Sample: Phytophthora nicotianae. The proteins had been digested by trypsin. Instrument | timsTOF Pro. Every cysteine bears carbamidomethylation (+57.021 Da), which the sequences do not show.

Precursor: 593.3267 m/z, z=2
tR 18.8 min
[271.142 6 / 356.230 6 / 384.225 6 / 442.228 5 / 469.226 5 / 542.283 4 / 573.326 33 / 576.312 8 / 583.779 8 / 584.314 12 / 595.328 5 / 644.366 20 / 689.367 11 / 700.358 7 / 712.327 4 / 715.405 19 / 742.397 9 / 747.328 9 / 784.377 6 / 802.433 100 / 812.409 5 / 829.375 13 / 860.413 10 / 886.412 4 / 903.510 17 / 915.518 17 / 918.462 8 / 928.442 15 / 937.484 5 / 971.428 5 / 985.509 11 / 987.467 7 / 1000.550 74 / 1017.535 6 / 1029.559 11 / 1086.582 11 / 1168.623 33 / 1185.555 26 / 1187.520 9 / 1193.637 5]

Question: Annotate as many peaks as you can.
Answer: 573.33 y5 | 644.37 y6 +A | 715.41 y7 +A | 802.43 y8 +S | 915.52 y9 +I | 1029.56 y10 +N | 1086.58 y11 +G | 271.14 b3 +VGN | 384.23 b4 +I | 356.23 a4 | 442.23 internal PTDK

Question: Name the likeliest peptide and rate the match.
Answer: VGNISAAPTDKL [high]

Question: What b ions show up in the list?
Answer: b3 and b4.